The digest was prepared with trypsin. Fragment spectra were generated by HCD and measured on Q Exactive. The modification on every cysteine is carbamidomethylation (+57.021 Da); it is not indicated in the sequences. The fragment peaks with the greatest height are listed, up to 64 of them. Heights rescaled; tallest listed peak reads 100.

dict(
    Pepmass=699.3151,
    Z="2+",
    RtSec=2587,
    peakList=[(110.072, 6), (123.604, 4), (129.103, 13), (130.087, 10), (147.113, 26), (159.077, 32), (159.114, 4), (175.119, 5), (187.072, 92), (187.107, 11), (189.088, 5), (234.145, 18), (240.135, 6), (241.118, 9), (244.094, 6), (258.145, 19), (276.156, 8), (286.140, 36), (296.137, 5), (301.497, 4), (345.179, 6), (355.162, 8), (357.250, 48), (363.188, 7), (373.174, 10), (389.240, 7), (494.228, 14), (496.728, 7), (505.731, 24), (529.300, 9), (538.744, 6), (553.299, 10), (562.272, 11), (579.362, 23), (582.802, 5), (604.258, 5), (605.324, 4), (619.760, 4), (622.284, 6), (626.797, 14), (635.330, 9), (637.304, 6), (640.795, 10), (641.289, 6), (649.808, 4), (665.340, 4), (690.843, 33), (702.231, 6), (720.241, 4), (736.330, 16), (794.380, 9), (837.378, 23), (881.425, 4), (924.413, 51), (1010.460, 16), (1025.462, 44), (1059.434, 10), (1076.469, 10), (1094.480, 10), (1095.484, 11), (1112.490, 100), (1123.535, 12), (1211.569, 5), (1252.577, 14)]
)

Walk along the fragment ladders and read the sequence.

Precursor m/z = 699.3151, charge = 2+, neutral mass = 1396.616 Da.

y series | from C-terminus | start H2O + H+ (19.018):
y1 147.113: +128.095 = K
y2 234.145: +87.032 = S
y3 363.188: +129.043 = E
y4 494.228: +131.040 = M
y5 622.284: +128.056 = Q
y6 736.330: +114.046 = N
y7 837.378: +101.048 = T
y8 924.413: +87.035 = S
y9 1025.462: +101.049 = T
y10 1112.490: +87.028 = S
y11 1211.569: +99.079 = V
From: last y ion; to: whole peptide (MH+); difference: 186.05 = perhaps A + D, or E + G (order unknown)

Stepping through the b ions from the N-terminus, beginning from a proton (1.007):
b 187.072: +186.065 = perhaps W, or A + D, or E + G (order unknown)
b 286.140: +99.068 = V
b 373.174: +87.034 = S

Together the steps give [186.065 Da]VSTSTNQMESK, with each open stretch written as its mass.

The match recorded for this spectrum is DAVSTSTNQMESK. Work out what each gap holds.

186.065: DA, 186.064 by calculation
Total: 1396.614 Da calculated, 1396.616 Da from the precursor.

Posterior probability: 99%
Annotation: 129.103 -> y1-H2O | 130.087 -> y1-NH3 | 147.113 -> y1 | 159.077 -> a2 | 159.114 -> int. VS-CO | 187.072 -> b2 | 187.107 -> int. VS | 189.088 -> int. ST | 234.145 -> y2 | 258.145 -> a3 | 286.140 -> b3 | 345.179 -> y3-H2O | 355.162 -> b4-H2O | 363.188 -> y3 | 373.174 -> b4 | 494.228 -> y4 | 622.284 -> y5 | 736.330 -> y6 | 837.378 -> y7 | 924.413 -> y8 | 1025.462 -> y9 | 1094.480 -> y10-H2O | 1095.484 -> y10-H2O+i | 1112.490 -> y10 | 1211.569 -> y11